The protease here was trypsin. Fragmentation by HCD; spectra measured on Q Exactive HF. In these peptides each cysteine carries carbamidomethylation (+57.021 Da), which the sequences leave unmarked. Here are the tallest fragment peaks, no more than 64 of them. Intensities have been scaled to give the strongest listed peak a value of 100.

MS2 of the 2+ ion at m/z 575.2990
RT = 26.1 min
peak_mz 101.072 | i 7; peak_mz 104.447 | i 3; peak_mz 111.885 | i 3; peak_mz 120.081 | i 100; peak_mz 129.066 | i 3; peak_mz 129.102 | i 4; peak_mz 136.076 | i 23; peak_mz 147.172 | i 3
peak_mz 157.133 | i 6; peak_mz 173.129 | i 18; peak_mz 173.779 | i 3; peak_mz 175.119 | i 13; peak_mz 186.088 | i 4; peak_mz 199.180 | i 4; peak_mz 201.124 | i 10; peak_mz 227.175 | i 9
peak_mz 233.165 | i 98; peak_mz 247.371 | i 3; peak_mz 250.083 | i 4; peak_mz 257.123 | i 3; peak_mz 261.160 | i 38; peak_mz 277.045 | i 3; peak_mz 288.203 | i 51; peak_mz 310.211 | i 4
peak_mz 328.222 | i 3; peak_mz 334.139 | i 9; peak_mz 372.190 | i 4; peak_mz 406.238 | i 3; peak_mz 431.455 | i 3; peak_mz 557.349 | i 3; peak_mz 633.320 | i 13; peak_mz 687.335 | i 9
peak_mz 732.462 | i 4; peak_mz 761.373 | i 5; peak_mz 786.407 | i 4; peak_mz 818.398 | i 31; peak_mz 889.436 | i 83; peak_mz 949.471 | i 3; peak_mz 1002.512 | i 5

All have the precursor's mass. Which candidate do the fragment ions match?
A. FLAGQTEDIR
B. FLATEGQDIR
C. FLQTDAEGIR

A: FLAGQTEDIR. Matched fragment ions of the b and y series: 8 for A, 6 for B and 6 for C.

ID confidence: 99%
Peak annotations: 101.072: imm. Q, 120.081: imm. F, 129.066: internal AG, 175.119: y1, 186.088: internal GQ, 233.165: a2, 257.123: internal AGQ, 261.160: b2, 288.203: y2, 372.190: y6-H2O²⁺, 633.320: y5, 761.373: y6, 818.398: y7, 889.436: y8, 1002.512: y9